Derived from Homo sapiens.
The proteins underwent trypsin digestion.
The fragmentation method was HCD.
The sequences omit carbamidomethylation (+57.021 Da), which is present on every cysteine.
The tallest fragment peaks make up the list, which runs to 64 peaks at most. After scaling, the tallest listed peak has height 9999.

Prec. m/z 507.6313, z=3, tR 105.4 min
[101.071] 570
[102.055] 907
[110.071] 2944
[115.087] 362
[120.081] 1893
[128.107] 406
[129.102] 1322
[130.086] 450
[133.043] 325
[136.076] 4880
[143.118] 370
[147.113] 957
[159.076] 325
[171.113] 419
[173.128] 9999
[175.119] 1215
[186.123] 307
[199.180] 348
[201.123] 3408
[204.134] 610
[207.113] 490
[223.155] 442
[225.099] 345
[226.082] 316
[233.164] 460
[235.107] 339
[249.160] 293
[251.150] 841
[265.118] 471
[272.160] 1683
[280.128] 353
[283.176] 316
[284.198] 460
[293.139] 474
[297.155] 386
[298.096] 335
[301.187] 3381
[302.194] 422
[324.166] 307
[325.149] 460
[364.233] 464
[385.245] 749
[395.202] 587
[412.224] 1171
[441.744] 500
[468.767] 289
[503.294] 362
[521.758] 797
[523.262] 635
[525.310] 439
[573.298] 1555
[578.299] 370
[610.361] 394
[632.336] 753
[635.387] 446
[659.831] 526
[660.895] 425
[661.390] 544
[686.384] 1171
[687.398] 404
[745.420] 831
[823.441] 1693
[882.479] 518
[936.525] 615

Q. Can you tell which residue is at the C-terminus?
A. The residue is lysine (K).

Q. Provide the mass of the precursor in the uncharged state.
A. The m/z less the proton mass (1.00728), all multiplied by 3, is 1519.872 Da.

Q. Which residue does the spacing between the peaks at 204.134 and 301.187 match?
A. It works out to 97.053, which fits proline (P) (residue mass 97.053).

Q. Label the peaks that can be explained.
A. {"y(1)": 147.11, "y(2)": 204.13, "y(3)": 301.19, "y(6)": 573.30, "y(7)": 686.38, "y(8)": 823.44, "y(8)++": 412.22, "y(9)": 936.53, "y(9)++": 468.77, "y(10)++": 525.31, "y(12)++": 610.36, "b(2)": 201.12, "y(1)-H2O": 129.10, "y(1)-NH3": 130.09, "y(2)-H2O": 186.12, "y(3)-H2O": 283.18, "a(2)": 173.13, "int GI-CO": 143.12, "int TG": 159.08, "int GI": 171.11, "int IH-CO": 223.16, "int IH": 251.15, "int LTG": 272.16, "int GIL": 284.20, "int LIH": 364.23, "int LTGI": 385.25, "int HIGS": 395.20, "imm Q": 101.07, "imm H": 110.07}

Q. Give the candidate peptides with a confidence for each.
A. SLTGILIHIGSQPGK [0.99]
Likely co-fragmented peptide: QNVAYEYLCHLEEAKR, 4+, precursor 506.50. Ions: y(1) 175.12, y(4) 503.29, y(5) 632.34, y(6) 745.42, y(7) 882.48